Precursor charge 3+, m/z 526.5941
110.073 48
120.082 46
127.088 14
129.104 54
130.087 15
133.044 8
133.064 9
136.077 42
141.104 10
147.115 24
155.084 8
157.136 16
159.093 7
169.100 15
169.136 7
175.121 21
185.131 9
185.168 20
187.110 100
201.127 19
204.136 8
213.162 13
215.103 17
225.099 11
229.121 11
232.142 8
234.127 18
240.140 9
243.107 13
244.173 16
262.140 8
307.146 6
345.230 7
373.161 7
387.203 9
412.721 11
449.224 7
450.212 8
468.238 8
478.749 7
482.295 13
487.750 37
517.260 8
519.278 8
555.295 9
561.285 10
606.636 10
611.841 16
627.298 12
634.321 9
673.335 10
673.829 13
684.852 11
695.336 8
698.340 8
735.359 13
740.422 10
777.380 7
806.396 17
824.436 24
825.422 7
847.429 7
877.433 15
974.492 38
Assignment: DVQNFPAATDEKDK (99%)
Formula: C67H104N18O26
Theoretical neutral mass: 1576.7369 Da
Precursor error: +14.9 ppm
Cleavages seen: 10 of 13
Measured neutral mass: 1576.760 Da
Fragment ions:
110.073 48 = none
120.082 46 = immonium F
127.088 14 = none
129.104 54 = y1-H2O
130.087 15 = y1-NH3
133.044 8 = none
133.064 9 = none
136.077 42 = none
141.104 10 = none
147.115 24 = y1
155.084 8 = none
157.136 16 = none
159.093 7 = none
169.100 15 = none
169.136 7 = none
175.121 21 = none
185.131 9 = none
185.168 20 = none
187.110 100 = a2
201.127 19 = none
204.136 8 = none
213.162 13 = none
215.103 17 = b2
225.099 11 = none
229.121 11 = none
232.142 8 = none
234.127 18 = none
240.140 9 = none
243.107 13 = none
244.173 16 = none
262.140 8 = y2
307.146 6 = none
345.230 7 = none
373.161 7 = none
387.203 9 = int(FPAA)
412.721 11 = none
449.224 7 = none
450.212 8 = none
468.238 8 = none
478.749 7 = y9-H2O++
482.295 13 = none
487.750 37 = y9++
517.260 8 = none
519.278 8 = y4
555.295 9 = none
561.285 10 = y10++
606.636 10 = none
611.841 16 = none
627.298 12 = none
634.321 9 = y5
673.335 10 = y12-H2O++
673.829 13 = y12-NH3++
684.852 11 = none
695.336 8 = none
698.340 8 = none
735.359 13 = y6
740.422 10 = none
777.380 7 = none
806.396 17 = y7
824.436 24 = none
825.422 7 = none
847.429 7 = none
877.433 15 = y8
974.492 38 = y9

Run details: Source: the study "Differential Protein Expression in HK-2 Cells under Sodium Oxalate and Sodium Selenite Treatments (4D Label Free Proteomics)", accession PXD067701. The origin of the sample is Homo sapiens. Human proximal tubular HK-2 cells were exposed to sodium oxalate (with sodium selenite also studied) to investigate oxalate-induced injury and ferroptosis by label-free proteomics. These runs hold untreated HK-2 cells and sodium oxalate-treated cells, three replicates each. Conditions of this sample: strain: HK-2; material: cells. Enzymatic digestion was performed using trypsin. For these measurements the instrument was Q Exactive and fragmentation was done by HCD.